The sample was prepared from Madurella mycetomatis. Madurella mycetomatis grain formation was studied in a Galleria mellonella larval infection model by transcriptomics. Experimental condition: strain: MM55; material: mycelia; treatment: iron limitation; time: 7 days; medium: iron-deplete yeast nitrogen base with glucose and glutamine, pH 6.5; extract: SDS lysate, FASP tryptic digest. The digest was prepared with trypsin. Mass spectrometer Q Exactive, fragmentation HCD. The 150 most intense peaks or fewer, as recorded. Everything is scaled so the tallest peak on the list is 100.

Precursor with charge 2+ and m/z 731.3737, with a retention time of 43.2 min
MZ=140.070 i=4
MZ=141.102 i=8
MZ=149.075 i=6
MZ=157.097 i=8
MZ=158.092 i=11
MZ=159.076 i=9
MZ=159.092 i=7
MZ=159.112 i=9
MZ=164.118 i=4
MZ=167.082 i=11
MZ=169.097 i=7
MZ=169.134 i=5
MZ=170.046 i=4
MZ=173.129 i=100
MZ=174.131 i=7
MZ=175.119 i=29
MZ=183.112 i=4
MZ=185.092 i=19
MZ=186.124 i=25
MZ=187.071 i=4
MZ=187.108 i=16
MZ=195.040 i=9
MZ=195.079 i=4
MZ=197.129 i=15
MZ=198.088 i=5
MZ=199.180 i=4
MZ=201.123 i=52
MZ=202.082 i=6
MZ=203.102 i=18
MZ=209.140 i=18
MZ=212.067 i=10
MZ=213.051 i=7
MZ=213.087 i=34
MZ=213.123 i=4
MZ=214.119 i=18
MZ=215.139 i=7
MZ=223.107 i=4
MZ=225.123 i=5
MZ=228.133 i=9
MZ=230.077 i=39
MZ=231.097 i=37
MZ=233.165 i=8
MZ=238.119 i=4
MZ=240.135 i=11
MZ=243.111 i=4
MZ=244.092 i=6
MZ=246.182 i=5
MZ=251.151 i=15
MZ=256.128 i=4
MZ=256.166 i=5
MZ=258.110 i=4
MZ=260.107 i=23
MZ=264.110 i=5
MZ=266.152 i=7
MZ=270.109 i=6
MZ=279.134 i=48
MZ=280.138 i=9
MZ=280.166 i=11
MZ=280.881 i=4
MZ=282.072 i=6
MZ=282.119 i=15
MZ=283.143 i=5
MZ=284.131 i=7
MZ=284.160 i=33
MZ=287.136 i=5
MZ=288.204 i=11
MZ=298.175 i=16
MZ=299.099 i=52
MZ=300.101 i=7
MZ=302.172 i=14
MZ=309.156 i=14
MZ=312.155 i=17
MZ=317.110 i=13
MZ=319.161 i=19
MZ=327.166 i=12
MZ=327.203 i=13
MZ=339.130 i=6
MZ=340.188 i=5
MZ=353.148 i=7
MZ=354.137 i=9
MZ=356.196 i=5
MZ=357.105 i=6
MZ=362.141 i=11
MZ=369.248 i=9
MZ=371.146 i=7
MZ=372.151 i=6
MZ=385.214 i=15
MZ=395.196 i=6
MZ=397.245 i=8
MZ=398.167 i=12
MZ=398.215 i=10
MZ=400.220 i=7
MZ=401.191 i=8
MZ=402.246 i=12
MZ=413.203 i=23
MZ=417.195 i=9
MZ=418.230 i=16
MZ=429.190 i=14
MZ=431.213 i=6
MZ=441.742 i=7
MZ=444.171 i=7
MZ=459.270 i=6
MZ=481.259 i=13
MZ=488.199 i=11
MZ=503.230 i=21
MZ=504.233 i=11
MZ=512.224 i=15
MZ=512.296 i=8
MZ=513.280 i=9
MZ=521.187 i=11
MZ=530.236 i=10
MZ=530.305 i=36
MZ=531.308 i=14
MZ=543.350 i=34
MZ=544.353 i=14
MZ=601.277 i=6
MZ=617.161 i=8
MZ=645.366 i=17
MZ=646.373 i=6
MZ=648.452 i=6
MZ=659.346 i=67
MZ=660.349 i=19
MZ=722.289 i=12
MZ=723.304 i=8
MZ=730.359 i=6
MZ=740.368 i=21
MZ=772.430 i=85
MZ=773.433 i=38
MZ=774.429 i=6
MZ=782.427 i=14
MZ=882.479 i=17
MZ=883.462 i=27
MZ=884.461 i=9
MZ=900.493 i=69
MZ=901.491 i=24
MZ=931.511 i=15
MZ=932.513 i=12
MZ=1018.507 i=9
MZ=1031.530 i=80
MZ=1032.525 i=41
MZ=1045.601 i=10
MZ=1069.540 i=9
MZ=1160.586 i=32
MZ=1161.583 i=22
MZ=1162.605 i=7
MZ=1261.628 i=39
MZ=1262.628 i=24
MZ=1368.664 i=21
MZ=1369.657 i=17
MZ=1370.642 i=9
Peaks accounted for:
y1 +R 175.119
y2 +L 288.204
y3 +N 402.246
y4 +Q 530.305
y5 +E 659.346
y6 +I 772.430
y7 +Q 900.493
y8 +M 1031.530
y9 +E 1160.586
y10 +T 1261.628
b2 +SL 201.123
b3 +T 302.172
b4 +E 431.213
y1-NH3 158.092
y3-NH3 385.214
y4-H2O 512.296
y4-NH3 513.280
y7-H2O 882.479
y7-NH3 883.462
y7-H2O++ 441.742
b2-H2O 183.112
b3-H2O 284.160
b4-H2O 413.203
a2 173.129
int. LT-H2O 197.129
int. TE-CO 203.102
int. TE-H2O 213.087
int. LT 215.139
int. NL 228.133
int. TE 231.097
int. QN 243.111
int. EQ 258.110
int. MQ 260.107
int. QNL 356.196
int. TEM 362.141
int. EQN 372.151
a2 13C 174.131
y4 13C 531.308
y5 13C 660.349
y6 13C 773.433
y6 13C2 774.429
y7-NH3 13C 884.461
y7 13C 901.491
y8 13C 1032.525
y9 13C 1161.583
y10 13C 1262.628
Proposed peptide: SLTEMQIEQNLR
How sure: secure, 99%
Modifications: none | Precursor error: +2.4 ppm | Matched intensity: 51% | Species: Madurella mycetomatis | Stretches of unproven order: S1-L2